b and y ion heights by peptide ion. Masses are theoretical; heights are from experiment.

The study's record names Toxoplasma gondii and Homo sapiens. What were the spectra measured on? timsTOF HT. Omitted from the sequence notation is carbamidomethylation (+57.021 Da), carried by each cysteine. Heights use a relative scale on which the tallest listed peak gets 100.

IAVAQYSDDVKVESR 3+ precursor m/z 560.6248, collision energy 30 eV
474.243=67% "y8^2+",
490.262=57% "y4",
599.291=76% "y10^2+",
618.357=86% "y5",
717.425=53% "y6",
783.892=53% "y14^2+",
832.452=100% "y7"

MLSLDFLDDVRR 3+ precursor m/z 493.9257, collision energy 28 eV
332.164=57% "b3",
430.288=28% "y3",
460.751=100% "y7^2+",
518.265=66% "y8^2+",
545.315=88% "y4",
574.807=52% "y9^2+",
618.323=66% "y10^2+",
674.865=38% "y11^2+",
1148.606=60% "y9"

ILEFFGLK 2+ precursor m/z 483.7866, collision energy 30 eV
260.197=41% "y2",
317.218=73% "y3",
356.218=41% "b3",
464.287=46% "y4",
611.355=44% "y5",
740.398=100% "y6",
853.482=36% "y7"

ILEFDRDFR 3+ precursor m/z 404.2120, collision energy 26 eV
297.161=60% "y4^2+",
322.187=100% "y2",
428.209=73% "y6^2+",
437.214=60% "y3",
445.224=87% "b7^2+",
492.730=83% "y7^2+",
503.286=62% "b4",
549.272=77% "y8^2+"

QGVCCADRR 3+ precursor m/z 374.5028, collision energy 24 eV
259.146=94% "y4^2+",
285.156=45% "b3",
331.220=53% "y2",
339.161=94% "y5^2+",
419.176=100% "y6^2+",
446.247=94% "y3",
468.711=89% "y7^2+",
474.195=82% "b8^2+",
497.221=74% "y8^2+",
517.284=84% "y4",
677.315=68% "y5"

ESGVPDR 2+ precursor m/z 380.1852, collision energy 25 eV
274.103=18% "b3",
290.146=10% "y2",
387.199=100% "y3",
486.267=15% "y4",
543.289=62% "y5",
630.321=19% "y6"

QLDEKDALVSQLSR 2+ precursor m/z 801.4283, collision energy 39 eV
486.219=82% "b4",
590.326=57% "y5",
689.394=47% "y6",
729.341=100% "b6",
800.378=61% "b7",
802.478=49% "y7",
873.515=69% "y8",
988.542=84% "y9",
1099.563=100% "b10",
1360.707=55% "y12"

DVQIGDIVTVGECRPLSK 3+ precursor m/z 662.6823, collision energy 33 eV
215.103=53% "b2",
343.161=56% "b3",
473.742=86% "y8^2+",
623.335=70% "y11^2+",
679.877=45% "y12^2+",
765.901=39% "y14^2+",
822.443=100% "y15^2+",
889.456=50% "y7",
946.477=62% "y8"

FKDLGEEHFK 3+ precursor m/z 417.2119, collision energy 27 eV
216.124=14% "y3^2+",
276.171=10% "b2",
294.181=18% "y2",
345.166=15% "y5^2+",
373.677=9% "y6^2+",
391.198=10% "b3",
430.219=13% "y7^2+",
431.240=39% "y3",
478.727=10% "b8^2+",
487.733=10% "y8^2+",
504.282=8% "b4",
551.780=17% "y9^2+",
552.261=15% "b9^2+",
560.283=20% "y4",
561.303=9% "b5",
689.325=23% "y5",
690.346=8% "b6",
746.347=100% "y6",
819.388=7% "b7",
859.431=26% "y7",
956.447=13% "b8",
974.458=11% "y8"